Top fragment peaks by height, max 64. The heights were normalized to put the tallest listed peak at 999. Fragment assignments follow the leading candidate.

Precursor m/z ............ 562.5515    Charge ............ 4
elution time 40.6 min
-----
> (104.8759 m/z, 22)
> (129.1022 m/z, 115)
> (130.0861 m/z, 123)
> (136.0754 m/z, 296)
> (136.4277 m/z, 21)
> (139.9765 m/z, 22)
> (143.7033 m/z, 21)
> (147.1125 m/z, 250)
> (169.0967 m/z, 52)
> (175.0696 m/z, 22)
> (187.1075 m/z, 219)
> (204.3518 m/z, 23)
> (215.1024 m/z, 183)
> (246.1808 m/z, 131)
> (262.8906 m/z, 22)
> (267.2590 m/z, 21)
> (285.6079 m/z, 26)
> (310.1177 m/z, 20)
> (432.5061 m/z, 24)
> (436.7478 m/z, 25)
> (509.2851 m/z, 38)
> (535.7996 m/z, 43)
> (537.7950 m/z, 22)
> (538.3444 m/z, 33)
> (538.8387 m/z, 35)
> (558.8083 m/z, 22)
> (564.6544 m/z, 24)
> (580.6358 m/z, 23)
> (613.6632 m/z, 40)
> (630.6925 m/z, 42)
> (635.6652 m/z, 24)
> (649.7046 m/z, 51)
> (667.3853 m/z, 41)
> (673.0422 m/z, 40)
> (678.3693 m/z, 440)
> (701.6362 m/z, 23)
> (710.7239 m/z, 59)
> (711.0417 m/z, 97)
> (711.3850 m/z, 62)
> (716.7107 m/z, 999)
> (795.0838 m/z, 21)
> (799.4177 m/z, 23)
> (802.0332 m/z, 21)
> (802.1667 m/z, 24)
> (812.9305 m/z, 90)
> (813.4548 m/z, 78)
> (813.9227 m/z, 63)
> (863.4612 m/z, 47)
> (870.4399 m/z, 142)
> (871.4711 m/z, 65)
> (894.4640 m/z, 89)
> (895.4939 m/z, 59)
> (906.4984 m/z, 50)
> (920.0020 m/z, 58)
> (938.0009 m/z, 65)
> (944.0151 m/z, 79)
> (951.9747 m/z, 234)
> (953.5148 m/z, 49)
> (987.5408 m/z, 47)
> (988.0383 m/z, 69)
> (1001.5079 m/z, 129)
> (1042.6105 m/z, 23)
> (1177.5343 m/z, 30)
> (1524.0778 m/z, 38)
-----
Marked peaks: y1 (147.1125), y2 (246.1808), y17 3+ (678.3693), y18 3+ (716.7107), b2 (215.1024), b17 2+ (1001.5079), y1-H2O (129.1022), y1-NH3 (130.0861), a2 (187.1075), imm. Y (136.0754)
Top candidate: VDSGYRVHEELRNLGLYVK (90%)
Modified residues: none
Calculated monoisotopic mass: 2246.1808 Da
Share of listed intensity explained: 53%
From protein: Neutral alpha-glucosidase AB (GANAB, Q14697)
Location: 473-491
Taxon: Homo sapiens
Neutral mass: 2246.177 Da
Residues the ladder does not order: S3-Y17

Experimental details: The biological source of the sample is Homo sapiens. Proteolysis: trypsin. Fragmentation | HCD.